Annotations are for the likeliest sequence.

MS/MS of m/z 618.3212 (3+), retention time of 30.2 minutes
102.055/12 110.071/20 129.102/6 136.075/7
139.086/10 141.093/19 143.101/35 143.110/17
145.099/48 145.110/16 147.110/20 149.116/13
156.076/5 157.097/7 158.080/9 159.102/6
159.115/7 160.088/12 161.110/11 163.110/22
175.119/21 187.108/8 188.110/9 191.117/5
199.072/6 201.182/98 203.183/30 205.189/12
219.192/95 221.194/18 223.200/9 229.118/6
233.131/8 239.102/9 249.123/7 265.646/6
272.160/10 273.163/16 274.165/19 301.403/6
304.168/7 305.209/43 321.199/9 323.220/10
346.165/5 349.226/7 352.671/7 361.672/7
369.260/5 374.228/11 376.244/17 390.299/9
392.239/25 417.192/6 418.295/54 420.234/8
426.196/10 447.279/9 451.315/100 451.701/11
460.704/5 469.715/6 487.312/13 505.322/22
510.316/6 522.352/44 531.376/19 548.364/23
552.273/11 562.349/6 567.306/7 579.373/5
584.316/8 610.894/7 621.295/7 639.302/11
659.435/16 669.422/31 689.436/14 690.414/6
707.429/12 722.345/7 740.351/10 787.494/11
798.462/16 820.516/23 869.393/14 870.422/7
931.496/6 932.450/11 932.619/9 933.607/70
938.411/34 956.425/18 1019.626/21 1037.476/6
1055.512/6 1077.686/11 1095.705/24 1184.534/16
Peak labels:
mz,ion
451.315,y1 +K(itraq8)
522.352,y2 +A
669.422,y3 +F
798.462,y4 +E
392.239,b1 +(itraq8)-S
552.273,b2 +C(cam)
639.302,b3 +S
740.351,b4 +T
869.393,b5 +E
956.425,b6 +S
1184.534,b8 +VE
505.322,y2-NH3
621.295,b3-H2O
722.345,b4-H2O
938.411,b6-H2O
1037.476,b7-H2O
102.055,immonium E
305.209,tag ion
Match: (itraq8)-SC(cam)STESVEFAK(itraq8)
ID confidence: high, 99%
Explained intensity: 26%
Bond coverage: 10 of 10
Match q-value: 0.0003
Precursor neutral mass: 1851.942 Da

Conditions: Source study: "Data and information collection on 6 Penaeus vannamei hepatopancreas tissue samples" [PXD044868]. Material from Penaeus vannamei was analysed. Conditions of this sample: material: hepatopancreas; treatment: white spot syndrome virus infection; time: 12 h post infection. For digestion, trypsin was used. Mass spectrometer used: Q Exactive HF.